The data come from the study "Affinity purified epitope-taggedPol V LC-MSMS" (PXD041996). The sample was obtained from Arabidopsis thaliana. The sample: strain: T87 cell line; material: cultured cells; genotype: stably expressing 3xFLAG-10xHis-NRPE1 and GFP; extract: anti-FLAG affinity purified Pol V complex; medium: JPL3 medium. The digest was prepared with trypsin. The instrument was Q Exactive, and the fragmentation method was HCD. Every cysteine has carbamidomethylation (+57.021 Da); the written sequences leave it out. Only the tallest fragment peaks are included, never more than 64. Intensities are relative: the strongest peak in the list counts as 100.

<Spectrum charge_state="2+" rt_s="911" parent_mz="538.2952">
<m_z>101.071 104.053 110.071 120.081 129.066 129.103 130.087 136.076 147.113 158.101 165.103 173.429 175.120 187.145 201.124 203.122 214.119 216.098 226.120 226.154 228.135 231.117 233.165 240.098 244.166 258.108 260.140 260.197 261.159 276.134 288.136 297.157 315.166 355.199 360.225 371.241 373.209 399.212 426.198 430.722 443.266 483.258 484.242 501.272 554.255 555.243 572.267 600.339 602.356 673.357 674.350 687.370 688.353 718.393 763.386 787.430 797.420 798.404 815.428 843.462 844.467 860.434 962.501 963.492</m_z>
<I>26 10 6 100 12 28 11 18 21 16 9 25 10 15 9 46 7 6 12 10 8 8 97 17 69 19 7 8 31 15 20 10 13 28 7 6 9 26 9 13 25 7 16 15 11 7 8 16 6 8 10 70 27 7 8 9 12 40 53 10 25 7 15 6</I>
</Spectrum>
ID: LFQSVQEPK
Conf.: 99%
PTMs: none
Calculated monoisotopic mass: 1074.5710 Da
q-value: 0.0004
Fragment assignments: 101.071 is Imm-Q, 120.081 is Imm-F, 129.103 is y(1)-H2O, 130.087 is y(1)-NH3, 147.113 is y(1), 216.098 is internal QS, 226.154 is y(2)-H2O, 228.135 is internal VQ, 233.165 is a(2), 240.098 is internal QE-H2O, 244.166 is y(2), 258.108 is internal QE, 261.159 is b(2), 276.134 is internal FQ, 297.157 is internal QSV-H2O, 315.166 is internal QSV, 355.199 is y(3)-H2O, 373.209 is y(3), 399.212 is y(7)-H2O++, 483.258 is y(4)-H2O, 484.242 is y(4)-NH3, 501.272 is y(4), 600.339 is y(5), 687.370 is y(6), 797.420 is y(7)-H2O, 798.404 is y(7)-NH3, 815.428 is y(7), 962.501 is y(8)